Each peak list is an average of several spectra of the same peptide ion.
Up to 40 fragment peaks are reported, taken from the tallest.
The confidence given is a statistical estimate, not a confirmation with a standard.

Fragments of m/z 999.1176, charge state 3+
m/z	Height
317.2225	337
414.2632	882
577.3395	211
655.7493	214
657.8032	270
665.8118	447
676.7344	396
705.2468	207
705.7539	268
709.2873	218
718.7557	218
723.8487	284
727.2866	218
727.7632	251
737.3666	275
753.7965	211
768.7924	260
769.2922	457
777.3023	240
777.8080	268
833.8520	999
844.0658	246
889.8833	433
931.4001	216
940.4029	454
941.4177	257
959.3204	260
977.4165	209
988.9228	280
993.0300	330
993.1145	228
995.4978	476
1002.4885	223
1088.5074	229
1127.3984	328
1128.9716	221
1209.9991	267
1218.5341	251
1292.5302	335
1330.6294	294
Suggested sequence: C[Carbamidomethyl]QNHPAC[Carbamidomethyl]SGNPETVIITDM[Oxidation]NYYPVAK (0.90)
Modifications: carbamidomethylation on C1, carbamidomethylation on C7 and oxidation on M19; Formula: C127H195N35O43S3; Residues the ladder does not order: C1-E12, V14-I15, D18-Y21, V24-K26
Peak assignments:
| m/z | ion |
|---|---|
| 317.22 | y3 |
| 414.26 | y4 |
| 577.34 | y5 |
| 1330.63 | y11 |
| 665.81 | y11²⁺ |
| 676.73 | b12²⁺ |
| 727.29 | b13²⁺ |
| 889.88 | b16²⁺ |
| 940.40 | b17²⁺ |
| 1210.00 | b21²⁺ |
| 718.76 | b13-NH3²⁺ |
| 931.40 | b17-H2O²⁺ |
| 988.92 | b18-H2O²⁺ |
| 993.11 | p-H2O³⁺ |

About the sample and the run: Biological source: Zea mays. Precursors were fragmented using CID.